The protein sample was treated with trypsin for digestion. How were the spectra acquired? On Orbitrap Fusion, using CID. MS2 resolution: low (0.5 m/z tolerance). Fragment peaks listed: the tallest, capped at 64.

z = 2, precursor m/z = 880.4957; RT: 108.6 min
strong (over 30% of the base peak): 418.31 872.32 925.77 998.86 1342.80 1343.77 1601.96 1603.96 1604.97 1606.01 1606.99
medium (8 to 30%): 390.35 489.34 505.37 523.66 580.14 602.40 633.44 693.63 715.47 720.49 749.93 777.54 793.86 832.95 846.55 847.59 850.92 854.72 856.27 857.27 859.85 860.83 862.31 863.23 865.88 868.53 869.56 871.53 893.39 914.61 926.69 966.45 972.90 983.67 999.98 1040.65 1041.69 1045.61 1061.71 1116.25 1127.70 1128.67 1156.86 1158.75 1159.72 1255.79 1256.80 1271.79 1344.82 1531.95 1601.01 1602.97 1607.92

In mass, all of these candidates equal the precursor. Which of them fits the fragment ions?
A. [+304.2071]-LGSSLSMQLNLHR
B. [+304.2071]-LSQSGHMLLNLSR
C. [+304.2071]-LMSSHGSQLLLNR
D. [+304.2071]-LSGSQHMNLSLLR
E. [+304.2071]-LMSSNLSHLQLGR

Best fit: B
Matched ions (b and y): 5 for A, 23 for B, 4 for C, 14 for D and 3 for E.

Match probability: 0.99
Fragment annotation: y4 489.34; y5 602.40; y6 715.47; y7 846.55; y8 983.67; y9 1040.65; y10 1127.70; y11 1255.79; y12 1342.80; b1 418.31; b2 505.37; b3 633.44; b4 720.49; b5 777.54; b6 914.61; b7 1045.61; b8 1158.75; b9 1271.79; b10++ 693.63; a1 390.35; p-H2O++ 871.53; y7 isotope 847.59; y9 isotope 1041.69; y10 isotope 1128.67; b8 isotope 1159.72; y11 isotope 1256.80